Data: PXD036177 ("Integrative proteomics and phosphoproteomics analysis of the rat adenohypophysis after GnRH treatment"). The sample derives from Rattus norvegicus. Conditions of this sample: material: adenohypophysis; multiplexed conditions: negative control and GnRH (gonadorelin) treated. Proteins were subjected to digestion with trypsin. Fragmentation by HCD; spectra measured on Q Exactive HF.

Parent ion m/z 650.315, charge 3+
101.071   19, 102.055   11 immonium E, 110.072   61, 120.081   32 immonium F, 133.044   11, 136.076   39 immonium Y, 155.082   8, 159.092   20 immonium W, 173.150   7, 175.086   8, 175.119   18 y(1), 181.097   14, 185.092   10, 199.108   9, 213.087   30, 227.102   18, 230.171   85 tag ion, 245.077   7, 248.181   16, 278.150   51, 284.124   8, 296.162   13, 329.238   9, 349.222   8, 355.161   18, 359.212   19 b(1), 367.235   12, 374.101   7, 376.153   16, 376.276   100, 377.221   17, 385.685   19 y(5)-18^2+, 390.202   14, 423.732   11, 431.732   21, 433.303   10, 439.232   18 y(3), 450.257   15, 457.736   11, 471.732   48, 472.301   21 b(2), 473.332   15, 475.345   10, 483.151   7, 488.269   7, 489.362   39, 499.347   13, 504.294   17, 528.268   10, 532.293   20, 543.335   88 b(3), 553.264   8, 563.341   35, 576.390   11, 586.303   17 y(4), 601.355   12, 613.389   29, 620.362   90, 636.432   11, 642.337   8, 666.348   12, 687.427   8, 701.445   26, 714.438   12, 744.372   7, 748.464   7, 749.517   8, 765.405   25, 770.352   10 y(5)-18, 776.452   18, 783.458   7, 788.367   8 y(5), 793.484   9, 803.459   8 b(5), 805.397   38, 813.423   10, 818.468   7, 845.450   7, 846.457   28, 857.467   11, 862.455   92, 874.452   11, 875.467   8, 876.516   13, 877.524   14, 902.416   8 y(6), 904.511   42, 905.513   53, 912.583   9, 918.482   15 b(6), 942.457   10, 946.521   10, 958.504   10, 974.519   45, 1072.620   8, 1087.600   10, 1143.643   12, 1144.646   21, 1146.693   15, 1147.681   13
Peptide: (tmt)-ELAPYDENW(ox)FYTR, 0.90
Modified residues: a TMT 6/10/11-plex tag on the N-terminus and oxidation on W9
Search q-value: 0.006
Order not shown by the fragments: P4-Y5, Y11-T12